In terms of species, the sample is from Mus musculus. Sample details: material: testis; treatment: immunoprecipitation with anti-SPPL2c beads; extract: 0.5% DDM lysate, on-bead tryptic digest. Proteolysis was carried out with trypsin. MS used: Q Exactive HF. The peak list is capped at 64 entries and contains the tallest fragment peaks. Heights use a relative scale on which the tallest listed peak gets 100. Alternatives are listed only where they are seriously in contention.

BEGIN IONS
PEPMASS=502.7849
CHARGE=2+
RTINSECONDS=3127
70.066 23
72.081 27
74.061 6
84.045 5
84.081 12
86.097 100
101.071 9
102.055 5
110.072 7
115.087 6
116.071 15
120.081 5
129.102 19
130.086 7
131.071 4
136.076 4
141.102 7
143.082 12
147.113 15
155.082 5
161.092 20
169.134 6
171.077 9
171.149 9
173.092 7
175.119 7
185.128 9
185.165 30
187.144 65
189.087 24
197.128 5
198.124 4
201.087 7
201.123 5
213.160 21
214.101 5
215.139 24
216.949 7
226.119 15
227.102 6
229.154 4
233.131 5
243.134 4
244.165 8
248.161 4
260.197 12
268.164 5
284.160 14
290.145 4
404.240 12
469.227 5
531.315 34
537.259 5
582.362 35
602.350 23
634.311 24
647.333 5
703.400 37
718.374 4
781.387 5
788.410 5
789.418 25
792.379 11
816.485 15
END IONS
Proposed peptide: STLTAPSSLK
Match confidence: secure
Mods: none; Elemental formula: C43H77N11O16; Theoretical neutral mass: 1003.5550 Da; Explained intensity: 42%; Protein: SEC24 homolog B, COPII coat complex component (Sec24b, Q80ZX0); Taxon: Mus musculus; Order taken from the database: S1-T2, P6-S8
Identified fragments: {"y(1)": 147.11, "y(2)": 260.20, "y(5)": 531.32, "y(6)": 602.35, "y(7)": 703.40, "y(8)": 816.49, "b(2)": 189.09, "y(1)-H2O": 129.10, "y(1)-NH3": 130.09, "b(2)-H2O": 171.08, "b(3)-H2O": 284.16, "a(2)": 161.09, "imm P": 70.07, "imm T": 74.06, "imm K-NH3": 84.08, "imm L/I": 86.10}